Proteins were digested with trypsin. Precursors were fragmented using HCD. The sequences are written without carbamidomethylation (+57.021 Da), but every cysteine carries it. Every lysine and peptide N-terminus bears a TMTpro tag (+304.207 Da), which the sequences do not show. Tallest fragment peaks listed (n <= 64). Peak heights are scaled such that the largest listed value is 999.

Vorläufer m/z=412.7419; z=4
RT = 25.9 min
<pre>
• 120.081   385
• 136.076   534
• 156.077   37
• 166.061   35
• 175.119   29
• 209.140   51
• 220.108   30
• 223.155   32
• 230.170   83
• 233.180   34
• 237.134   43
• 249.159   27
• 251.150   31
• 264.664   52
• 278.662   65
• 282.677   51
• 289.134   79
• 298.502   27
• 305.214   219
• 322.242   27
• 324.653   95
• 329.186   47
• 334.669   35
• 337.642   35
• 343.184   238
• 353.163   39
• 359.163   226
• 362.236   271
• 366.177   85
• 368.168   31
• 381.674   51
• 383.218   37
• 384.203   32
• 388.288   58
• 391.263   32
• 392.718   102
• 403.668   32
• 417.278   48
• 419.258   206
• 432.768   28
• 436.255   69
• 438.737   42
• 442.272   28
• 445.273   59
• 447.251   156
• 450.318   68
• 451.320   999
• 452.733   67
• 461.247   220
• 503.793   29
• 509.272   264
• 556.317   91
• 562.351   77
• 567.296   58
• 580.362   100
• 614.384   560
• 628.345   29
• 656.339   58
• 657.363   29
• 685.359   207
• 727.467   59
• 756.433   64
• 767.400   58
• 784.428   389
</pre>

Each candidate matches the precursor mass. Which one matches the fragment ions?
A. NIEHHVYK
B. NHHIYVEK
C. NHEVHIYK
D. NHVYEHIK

C fits best. The counts of b and y ions that match are 3 for A, 5 for B, 12 for C and 4 for D.

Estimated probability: 0.99
Peak assignments: 451.320 (y1+), 614.384 (y2+), 136.076 (imm. Y), 784.428 (b4+), 509.272 (b6-NH3++), 343.184 (b3++), 461.247 (b5++), 305.214 (intact tag), 685.359 (b3+), 419.258 (b1+), 392.718 (b4++), 556.317 (b2+), 366.177 (int HEV), 452.733 (b5-NH3++), 278.662 (b2++), 756.433 (a4+), 727.467 (y3+), 767.400 (b4-NH3+), 209.140 (int VH-CO), 237.134 (int VH), 334.669 (b3-NH3++), 391.263 (a1+), 223.155 (int HI-CO), 384.203 (b4-NH3++), 251.150 (int HI), 657.363 (a3+), 432.768 (y4++)